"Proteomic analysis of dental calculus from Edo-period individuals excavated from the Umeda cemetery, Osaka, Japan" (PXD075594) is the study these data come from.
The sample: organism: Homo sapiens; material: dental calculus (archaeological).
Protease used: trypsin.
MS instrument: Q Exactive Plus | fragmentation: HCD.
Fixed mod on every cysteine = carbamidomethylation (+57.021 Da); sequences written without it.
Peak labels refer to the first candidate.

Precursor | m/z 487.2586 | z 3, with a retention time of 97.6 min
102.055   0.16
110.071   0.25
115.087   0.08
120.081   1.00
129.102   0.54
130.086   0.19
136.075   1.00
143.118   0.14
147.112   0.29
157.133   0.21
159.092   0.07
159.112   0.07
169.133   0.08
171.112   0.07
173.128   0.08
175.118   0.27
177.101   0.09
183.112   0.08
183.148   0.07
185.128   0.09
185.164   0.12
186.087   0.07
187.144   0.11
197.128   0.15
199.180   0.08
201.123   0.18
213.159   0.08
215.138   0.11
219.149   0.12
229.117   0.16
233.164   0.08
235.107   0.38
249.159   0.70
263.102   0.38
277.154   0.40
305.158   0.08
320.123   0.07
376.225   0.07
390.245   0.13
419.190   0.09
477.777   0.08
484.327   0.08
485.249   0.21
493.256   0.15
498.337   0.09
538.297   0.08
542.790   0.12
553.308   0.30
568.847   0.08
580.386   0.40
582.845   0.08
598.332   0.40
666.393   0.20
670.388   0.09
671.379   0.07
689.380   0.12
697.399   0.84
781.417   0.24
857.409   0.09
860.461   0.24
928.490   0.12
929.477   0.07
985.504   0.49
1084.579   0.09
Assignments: 147.112: y(1) +K; 390.245: y(3) +SR; 553.308: y(4) +Y; 277.154: y(4)++; 666.393: y(5) +I; 781.417: y(6) +D; 928.490: y(7) +F; 985.504: y(8) +G; 493.256: y(8)++; 1084.579: y(9) +V; 542.790: y(9)++; 229.117: b(2) +LD; 129.102: y(1)-H2O; 130.086: y(1)-NH3; 201.123: a(2); 320.123: internal-GFD; 419.190: internal-DFVG; 120.081: immonium F; 136.075: immonium Y
Match: LDFVGFDIYSRK
Probability correct: 0.99
Other candidates: none
Mods: none
Chemical formula: C69H102N16O19
Calculated monoisotopic mass: 1458.7507 Da
Mass error: +2.2 ppm
Share of listed intensity explained: 44%
Backbone bonds with an ion: 9 of 11
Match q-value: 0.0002
Residues whose order the peaks leave open: L1-D2, S10-R11